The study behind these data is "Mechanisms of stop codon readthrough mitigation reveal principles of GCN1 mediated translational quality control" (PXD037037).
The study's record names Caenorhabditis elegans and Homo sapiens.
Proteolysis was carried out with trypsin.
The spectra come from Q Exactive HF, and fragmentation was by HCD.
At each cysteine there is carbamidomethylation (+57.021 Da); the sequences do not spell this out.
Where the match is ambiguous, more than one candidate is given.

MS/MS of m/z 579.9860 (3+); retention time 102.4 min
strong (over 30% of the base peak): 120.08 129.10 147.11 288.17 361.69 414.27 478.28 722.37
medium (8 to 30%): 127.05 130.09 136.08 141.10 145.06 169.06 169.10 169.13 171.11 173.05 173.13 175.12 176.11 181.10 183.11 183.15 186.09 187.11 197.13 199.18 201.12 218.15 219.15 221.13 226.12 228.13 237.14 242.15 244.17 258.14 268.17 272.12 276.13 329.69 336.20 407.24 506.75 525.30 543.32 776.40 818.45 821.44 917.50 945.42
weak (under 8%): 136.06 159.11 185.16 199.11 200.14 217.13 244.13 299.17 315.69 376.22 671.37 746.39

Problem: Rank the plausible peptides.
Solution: VHVAAPM(ox)VVFQEPVAK (99%)

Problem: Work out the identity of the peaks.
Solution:
immonium F	120.08
b5	478.28
y4	414.27
y1-18	129.10
b6(2+)	288.17
y1	147.11
b7	722.37
b7(2+)	361.69
y7	818.45
y1-17	130.09
y2	218.15
b2	237.14
int(AP)	169.10
b8	821.44
int(AP-28)	141.10
y2-17	201.12
int(VA)	171.11
int(PVA)	268.17
b3	336.20
y5	543.32
int(PV-28)	169.13
int(FQ)	276.13
int(PV)	197.13
y5-18	525.30
b4	407.24
int(VAA)	242.15
y2-18	200.14
y6	671.37
y3(2+)	159.11

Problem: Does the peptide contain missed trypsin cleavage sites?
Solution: Zero.

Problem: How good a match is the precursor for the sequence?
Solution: The expected m/z is 579.9834, making the error +4.5 ppm.

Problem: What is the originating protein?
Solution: Lipid scramblase CLPTM1L (CELE_T13H5.8, Q95QB1, Caenorhabditis elegans), residues 128 to 143.